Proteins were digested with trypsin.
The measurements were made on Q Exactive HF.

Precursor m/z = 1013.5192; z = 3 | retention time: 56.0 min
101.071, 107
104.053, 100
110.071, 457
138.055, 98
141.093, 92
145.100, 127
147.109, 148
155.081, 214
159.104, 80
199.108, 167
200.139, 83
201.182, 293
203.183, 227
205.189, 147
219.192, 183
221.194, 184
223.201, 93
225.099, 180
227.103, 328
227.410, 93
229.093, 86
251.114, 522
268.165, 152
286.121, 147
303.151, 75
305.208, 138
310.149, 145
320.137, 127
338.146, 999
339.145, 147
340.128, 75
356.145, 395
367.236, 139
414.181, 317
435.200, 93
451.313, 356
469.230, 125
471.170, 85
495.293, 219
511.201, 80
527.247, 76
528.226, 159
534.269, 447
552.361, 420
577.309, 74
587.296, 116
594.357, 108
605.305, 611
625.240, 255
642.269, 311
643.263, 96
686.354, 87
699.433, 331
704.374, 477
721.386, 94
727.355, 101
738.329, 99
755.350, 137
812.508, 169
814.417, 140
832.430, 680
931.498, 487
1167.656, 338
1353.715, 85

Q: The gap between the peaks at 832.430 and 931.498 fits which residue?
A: Spacing 99.068 -> valine (V), residue mass 99.068.

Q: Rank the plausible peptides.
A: (ac)-AHSPVAVQVPGMQNNIADPEELFTK(itraq8)
P(correct): 99%

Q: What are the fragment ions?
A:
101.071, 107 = imm Q
104.053, 100 = imm M
110.071, 457 = imm H
138.055, 98 = n/a
141.093, 92 = n/a
145.100, 127 = n/a
147.109, 148 = n/a
155.081, 214 = internal PG
159.104, 80 = n/a
199.108, 167 = internal PE-28
200.139, 83 = n/a
201.182, 293 = n/a
203.183, 227 = n/a
205.189, 147 = n/a
219.192, 183 = n/a
221.194, 184 = n/a
223.201, 93 = n/a
225.099, 180 = internal HS
227.103, 328 = internal PE
227.410, 93 = n/a
229.093, 86 = internal NN
251.114, 522 = b2
268.165, 152 = internal PVA
286.121, 147 = internal PGM
303.151, 75 = b6^2
305.208, 138 = n/a
310.149, 145 = a3
320.137, 127 = b3-18
338.146, 999 = b3
339.145, 147 = n/a
340.128, 75 = n/a
356.145, 395 = internal PEE
367.236, 139 = internal PVAV
414.181, 317 = internal PGMQ
435.200, 93 = b4
451.313, 356 = y1
469.230, 125 = internal PEEL
471.170, 85 = internal DPEE
495.293, 219 = internal PVAVQ
511.201, 80 = n/a
527.247, 76 = n/a
528.226, 159 = internal PGMQN
534.269, 447 = b5
552.361, 420 = y2
577.309, 74 = a6
587.296, 116 = b6-18
594.357, 108 = internal PVAVQV
605.305, 611 = b6
625.240, 255 = n/a
642.269, 311 = internal PGMQNN
643.263, 96 = n/a
686.354, 87 = b7-18
699.433, 331 = y3
704.374, 477 = b7
721.386, 94 = n/a
727.355, 101 = n/a
738.329, 99 = n/a
755.350, 137 = n/a
812.508, 169 = y4
814.417, 140 = b8-18
832.430, 680 = b8
931.498, 487 = b9
1167.656, 338 = y7
1353.715, 85 = y9

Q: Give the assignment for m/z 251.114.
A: Ion b2 is the peak at m/z 251.114: the first 2 residues (AH), charge 1+.

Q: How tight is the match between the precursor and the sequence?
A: The calculated m/z comes out at 1013.5235, for an error of -4.2 ppm.